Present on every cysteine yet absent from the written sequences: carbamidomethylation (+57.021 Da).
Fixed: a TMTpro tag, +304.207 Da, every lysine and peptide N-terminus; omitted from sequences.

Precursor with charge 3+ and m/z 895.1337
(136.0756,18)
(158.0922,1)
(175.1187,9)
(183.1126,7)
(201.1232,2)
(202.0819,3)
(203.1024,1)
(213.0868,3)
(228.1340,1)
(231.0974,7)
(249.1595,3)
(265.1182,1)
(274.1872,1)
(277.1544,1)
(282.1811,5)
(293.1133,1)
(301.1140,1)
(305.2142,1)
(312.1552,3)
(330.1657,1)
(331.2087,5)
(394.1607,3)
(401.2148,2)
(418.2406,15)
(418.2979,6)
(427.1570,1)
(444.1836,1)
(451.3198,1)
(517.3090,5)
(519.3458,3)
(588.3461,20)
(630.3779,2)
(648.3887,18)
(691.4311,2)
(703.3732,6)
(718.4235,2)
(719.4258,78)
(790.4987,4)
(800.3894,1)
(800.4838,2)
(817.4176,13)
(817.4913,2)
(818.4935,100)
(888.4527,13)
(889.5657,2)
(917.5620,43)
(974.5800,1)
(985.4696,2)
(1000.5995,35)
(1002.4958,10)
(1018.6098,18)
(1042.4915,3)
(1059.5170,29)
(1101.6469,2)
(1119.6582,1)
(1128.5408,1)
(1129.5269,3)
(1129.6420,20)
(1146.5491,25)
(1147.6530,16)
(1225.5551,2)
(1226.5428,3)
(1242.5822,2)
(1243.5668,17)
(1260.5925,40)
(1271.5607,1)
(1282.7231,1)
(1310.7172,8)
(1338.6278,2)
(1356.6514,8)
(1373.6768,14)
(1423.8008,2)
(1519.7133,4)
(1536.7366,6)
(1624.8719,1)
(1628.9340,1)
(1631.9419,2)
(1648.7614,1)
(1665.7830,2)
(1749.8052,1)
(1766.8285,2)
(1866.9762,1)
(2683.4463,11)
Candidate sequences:
- LTEAVVTEYLNSGNANDAVSGVR (confidence 99%)
Theoretical neutral mass: 2682.3785 Da | Intensity explained: 95% | Backbone bonds with an ion: 22 of 22
Identified fragments: {"175.1187": "y1", "274.1872": "y2", "331.2087": "y3", "418.2406": "y4", "517.3090": "y5", "588.3461": "y6", "703.3732": "y7", "817.4176": "y8", "888.4527": "y9", "1002.4958": "y10", "1059.5170": "y11", "1146.5491": "y12", "1260.5925": "y13", "1373.6768": "y14", "1536.7366": "y15", "1665.7830": "y16", "1766.8285": "y17", "418.2979": "b1", "519.3458": "b2", "648.3887": "b3", "719.4258": "b4", "818.4935": "b5", "917.5620": "b6", "1018.6098": "b7", "1147.6530": "b8", "1310.7172": "b9", "1423.8008": "b10", "1624.8719": "b12", "1866.9762": "b15", "158.0922": "y1-NH3", "401.2148": "y4-NH3", "800.3894": "y8-NH3", "985.4696": "y10-NH3", "1042.4915": "y11-NH3", "1128.5408": "y12-H2O", "1129.5269": "y12-NH3", "1242.5822": "y13-H2O", "1243.5668": "y13-NH3", "1356.6514": "y14-NH3", "1519.7133": "y15-NH3", "1648.7614": "y16-NH3", "1749.8052": "y17-NH3", "630.3779": "b3-H2O", "800.4838": "b5-H2O", "1000.5995": "b7-H2O", "1129.6420": "b8-H2O", "691.4311": "a4", "790.4987": "a5", "889.5657": "a6", "1119.6582": "a8", "1282.7231": "a9", "183.1126": "internal-VT-H2O", "201.1232": "internal-VT", "202.0819": "internal-NS", "203.1024": "internal-TE-CO", "213.0868": "internal-TE-H2O", "228.1340": "internal-LN", "231.0974": "internal-TE", "249.1595": "internal-YL-CO", "265.1182": "internal-EY-CO", "277.1544": "internal-YL", "293.1133": "internal-EY", "301.1140": "internal-AND", "312.1552": "internal-VTE-H2O", "330.1657": "internal-VTE", "394.1607": "internal-TEY", "136.0756": "Imm-Y", "305.2142": "tag ion"}

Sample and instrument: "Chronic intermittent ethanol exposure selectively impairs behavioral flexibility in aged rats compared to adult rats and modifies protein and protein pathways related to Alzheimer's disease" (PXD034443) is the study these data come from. This sample is of Rattus norvegicus origin. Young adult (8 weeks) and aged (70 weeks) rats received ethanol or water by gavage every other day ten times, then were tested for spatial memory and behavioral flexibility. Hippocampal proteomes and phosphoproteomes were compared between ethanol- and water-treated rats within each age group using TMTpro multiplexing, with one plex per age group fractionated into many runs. Sample conditions: material: hippocampus; time: aged (70 weeks old at start); tmt mix: ethanol gavage and water gavage rats; fraction: 24. Peptides were generated by digestion with trypsin. Source instrument: Q Exactive HF.